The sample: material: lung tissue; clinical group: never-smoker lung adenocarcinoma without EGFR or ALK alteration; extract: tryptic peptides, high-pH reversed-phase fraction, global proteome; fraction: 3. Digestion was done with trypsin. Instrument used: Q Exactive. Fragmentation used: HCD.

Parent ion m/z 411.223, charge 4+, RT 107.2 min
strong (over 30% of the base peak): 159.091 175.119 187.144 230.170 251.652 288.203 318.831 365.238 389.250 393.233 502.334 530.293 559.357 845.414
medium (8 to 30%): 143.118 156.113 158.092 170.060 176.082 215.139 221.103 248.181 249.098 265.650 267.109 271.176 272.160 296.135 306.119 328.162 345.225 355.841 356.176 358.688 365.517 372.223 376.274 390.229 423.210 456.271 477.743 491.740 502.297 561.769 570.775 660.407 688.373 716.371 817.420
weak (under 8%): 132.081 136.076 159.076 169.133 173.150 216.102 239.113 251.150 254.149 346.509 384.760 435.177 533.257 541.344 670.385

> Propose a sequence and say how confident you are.
(tmt)-YHWEHTGLTLR (near certain, 99%)

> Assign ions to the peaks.
175.119 [y1], 288.203 [y2], 389.250 [y3], 502.334 [y4], 559.357 [y5], 660.407 [y6], 393.233 [b1], 530.293 [b2], 265.650 [b2^2+], 716.371 [b3], 358.688 [b3^2+], 845.414 [b4], 423.210 [b4^2+], 491.740 [b5^2+], 328.162 [b5^3+], 570.775 [b7^2+], 158.092 [y1-NH3], 271.176 [y2-NH3], 372.223 [y3-NH3], 541.344 [y5-H2O], 390.229 [y7-H2O^2+], 533.257 [b6-H2O^2+], 561.769 [b7-H2O^2+], 365.238 [a1], 502.297 [a2], 688.373 [a3], 817.420 [a4], 159.076 [internal TG], 187.144 [internal LT-CO], 215.139 [internal LT], 221.103 [internal HT-H2O], 239.113 [internal HT], 249.098 [internal EH-H2O], 254.149 [internal TGL-H2O], 267.109 [internal EH], 272.160 [internal TGL], 296.135 [internal HTG], 136.076 [Imm-Y], 159.091 [Imm-W], 230.170 [tag ion]

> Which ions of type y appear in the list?
y1, y2, y3, y4, y5 and y6.